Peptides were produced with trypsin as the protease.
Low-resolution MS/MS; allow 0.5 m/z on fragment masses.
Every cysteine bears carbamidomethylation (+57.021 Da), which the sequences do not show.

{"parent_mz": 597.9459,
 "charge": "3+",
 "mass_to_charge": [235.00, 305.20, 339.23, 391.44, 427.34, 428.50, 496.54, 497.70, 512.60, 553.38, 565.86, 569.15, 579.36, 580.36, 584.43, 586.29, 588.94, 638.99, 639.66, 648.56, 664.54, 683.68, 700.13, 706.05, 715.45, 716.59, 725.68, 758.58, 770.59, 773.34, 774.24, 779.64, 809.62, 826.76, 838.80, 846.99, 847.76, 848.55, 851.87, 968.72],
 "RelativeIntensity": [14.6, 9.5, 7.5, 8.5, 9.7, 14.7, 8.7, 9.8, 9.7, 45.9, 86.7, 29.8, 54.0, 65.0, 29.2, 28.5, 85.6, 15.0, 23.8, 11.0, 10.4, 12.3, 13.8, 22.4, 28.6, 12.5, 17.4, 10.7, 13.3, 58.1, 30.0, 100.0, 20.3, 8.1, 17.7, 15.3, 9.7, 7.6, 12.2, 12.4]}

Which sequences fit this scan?
PHFDKETMEIHHDR, probability 99%

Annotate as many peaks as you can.
b2 = 235.00; y5 2+ = 339.23; y3 = 427.34; b7 2+ = 428.50; y13 3+ = 565.86; y9 2+ = 584.43; y10 2+ = 648.56; b11 2+ = 683.68; y11 2+ = 706.05; y12-H2O 2+ = 770.59; y12 2+ = 779.64; b13 2+ = 809.62

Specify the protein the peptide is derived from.
Superoxide dismutase [Mn/Fe] 1 (sodA, P0A0J1), residues 17 to 30.

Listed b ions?
b2, b7, b11 and b13.

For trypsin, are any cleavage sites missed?
Uncut after K5; total 1.

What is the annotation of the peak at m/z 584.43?
The ion observed at m/z 584.43 is y9 2+. It represents the last 9 residues (ETMEIHHDR), charge 2+.